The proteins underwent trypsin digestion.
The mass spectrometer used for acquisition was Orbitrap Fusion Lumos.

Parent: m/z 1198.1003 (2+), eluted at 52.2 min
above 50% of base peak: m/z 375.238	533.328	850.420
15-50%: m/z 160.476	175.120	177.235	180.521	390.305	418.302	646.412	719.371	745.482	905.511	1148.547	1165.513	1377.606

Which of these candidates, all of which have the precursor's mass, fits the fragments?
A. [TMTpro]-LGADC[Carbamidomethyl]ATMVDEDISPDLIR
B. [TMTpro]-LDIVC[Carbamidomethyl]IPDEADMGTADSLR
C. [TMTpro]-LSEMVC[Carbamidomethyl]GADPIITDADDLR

B = [TMTpro]-LDIVC[Carbamidomethyl]IPDEADMGTADSLR. Matched ions (b and y): 2 for A, 11 for B and 2 for C.

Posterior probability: 99%
Peak annotations:
- y1, 175.120
- y3, 375.238
- a1, 390.305
- b1, 418.302
- b2, 533.328
- b3, 646.412
- y7, 719.371
- b4, 745.482
- y8, 850.420
- b5, 905.511
- y11, 1165.513
- y13, 1377.606